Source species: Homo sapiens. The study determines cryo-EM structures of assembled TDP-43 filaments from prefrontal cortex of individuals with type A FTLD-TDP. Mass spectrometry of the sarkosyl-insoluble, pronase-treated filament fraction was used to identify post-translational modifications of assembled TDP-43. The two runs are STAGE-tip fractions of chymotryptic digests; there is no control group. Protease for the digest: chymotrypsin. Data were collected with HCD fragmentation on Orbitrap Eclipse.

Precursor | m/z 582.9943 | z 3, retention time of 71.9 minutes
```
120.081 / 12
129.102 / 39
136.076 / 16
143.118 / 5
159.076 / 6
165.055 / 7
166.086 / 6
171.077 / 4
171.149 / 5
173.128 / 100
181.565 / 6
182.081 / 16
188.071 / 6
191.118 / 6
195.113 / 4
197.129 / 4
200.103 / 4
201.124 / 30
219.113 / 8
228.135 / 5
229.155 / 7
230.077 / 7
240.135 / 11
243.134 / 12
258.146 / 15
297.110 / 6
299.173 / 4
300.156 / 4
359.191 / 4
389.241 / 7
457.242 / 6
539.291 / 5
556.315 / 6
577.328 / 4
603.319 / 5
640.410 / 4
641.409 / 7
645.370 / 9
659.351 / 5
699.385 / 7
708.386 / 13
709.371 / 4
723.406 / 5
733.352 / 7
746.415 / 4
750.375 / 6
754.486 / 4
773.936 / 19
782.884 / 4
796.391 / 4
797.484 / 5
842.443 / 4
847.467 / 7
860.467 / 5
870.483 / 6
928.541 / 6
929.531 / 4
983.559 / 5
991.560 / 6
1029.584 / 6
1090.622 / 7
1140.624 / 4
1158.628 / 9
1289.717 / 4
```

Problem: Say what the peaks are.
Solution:
- 173.128: a2
- 201.124: b2
- 228.135: int. GVA
- 240.135: int. VTG-H2O
- 243.134: y2-H2O
- 258.146: int. VTG
- 299.173: int. VAQ
- 359.191: b4
- 389.241: y3
- 556.315: b11-NH3++
- 577.328: prec-NH3+++
- 645.370: y11++
- 723.406: y13++
- 733.352: y6-NH3
- 750.375: y6
- 773.936: y14++
- 991.560: y8
- 1090.622: y9
- 1289.717: y11

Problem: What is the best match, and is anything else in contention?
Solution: TVTGVAQVKIMTEKEL (99%)

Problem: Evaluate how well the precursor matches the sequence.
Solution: The deviation from the calculated m/z of 582.9939 is +0.8 ppm.

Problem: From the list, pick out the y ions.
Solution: y3, y6, y8, y9, y11, y13 and y14.